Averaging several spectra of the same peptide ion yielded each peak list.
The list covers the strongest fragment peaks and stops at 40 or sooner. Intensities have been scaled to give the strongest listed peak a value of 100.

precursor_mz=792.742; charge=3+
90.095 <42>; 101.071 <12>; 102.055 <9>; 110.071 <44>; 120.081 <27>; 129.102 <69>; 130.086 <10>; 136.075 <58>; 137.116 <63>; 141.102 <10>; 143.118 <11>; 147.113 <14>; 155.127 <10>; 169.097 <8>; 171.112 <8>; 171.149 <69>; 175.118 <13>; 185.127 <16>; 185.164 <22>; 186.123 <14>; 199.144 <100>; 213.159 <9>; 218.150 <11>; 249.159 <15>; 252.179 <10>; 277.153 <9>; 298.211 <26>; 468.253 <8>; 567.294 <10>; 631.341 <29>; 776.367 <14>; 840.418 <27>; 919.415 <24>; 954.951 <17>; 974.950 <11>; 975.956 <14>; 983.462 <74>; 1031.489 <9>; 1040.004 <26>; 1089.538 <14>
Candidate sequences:
1. VVVLGGGDTAMDC(cam)VRTSVRQGAK (confidence 0.90)
Modifications: carbamidomethylation on C13 | Matched intensity: 58% | Cleavages seen: 8 of 22 | From protein: Glutamate synthase [NADPH] small chain (gltD, P09832) | Stretches of unproven order: G6-D8, T9-D12, C13-G21
Fragment matches:
  147.113 y1
  218.150 y2
  631.341 y11^2
  840.418 y15^2
  954.951 y18^2
  983.462 y19^2
  1040.004 y20^2
  1089.538 y21^2
  199.144 b2
  298.211 b3
  129.102 y1-H2O
  130.086 y1-NH3
  974.950 y19-NH3^2
  1031.489 y20-NH3^2
  171.149 a2
  143.118 int. LG-CO
  171.112 int. LG
  185.164 int. VL-CO
  213.159 int. VL
  101.071 imm. Q

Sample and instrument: Taxonomy: Escherichia coli. Ion dissociation was performed by HCD.